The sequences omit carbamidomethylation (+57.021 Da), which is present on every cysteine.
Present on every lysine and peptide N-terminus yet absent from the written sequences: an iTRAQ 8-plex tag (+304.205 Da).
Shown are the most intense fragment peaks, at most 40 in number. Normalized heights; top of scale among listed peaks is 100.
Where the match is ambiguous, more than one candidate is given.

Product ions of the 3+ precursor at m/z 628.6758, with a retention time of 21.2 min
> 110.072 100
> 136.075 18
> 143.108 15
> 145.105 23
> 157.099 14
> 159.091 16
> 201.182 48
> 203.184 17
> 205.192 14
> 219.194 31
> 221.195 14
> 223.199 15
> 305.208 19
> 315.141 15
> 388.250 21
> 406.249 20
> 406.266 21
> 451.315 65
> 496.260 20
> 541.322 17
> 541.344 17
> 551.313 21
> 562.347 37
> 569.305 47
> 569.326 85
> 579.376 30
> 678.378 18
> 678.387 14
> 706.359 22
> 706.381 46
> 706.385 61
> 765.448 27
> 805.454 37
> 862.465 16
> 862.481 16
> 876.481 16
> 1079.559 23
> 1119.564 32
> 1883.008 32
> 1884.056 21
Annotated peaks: 110.072 [imm(H)]; 569.326 [b2]; 451.315 [y1]; 706.381 [b3]; 562.347 [y2-NH3]; 805.454 [b4]; 1119.564 [b7]; 579.376 [y2]; 765.448 [y3]; 1079.559 [y6]; 406.266 [b1]; 551.313 [b2-H2O]; 496.260 [b6 2+]; 136.075 [imm(Y)]; 541.322 [a2]; 876.481 [y4-NH3]; 862.465 [b5]; 159.091 [imm(W)]; 678.387 [a3]
Shortlist:
1) TYHVGEQWQK, 0.99
Modified residues: only the fixed ones
Calculated monoisotopic mass: 1883.0151 Da
Mass error: -5.1 ppm
Intensity explained: 56%
Source protein: Fibronectin (FN1, A0ABI7ZUC0)
Taxon: Felis catus
Precursor neutral mass: 1883.006 Da
Order not fixed by the main ion series: none

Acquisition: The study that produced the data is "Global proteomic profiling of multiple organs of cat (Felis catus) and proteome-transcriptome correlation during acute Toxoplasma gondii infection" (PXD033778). Sample species: Felis catus. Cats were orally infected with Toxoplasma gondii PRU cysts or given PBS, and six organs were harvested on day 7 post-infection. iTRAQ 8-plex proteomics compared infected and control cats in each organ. Sample details: time: 7 days post-infection. Cleavage enzyme: trypsin. The instrument in this experiment was TripleTOF 5600.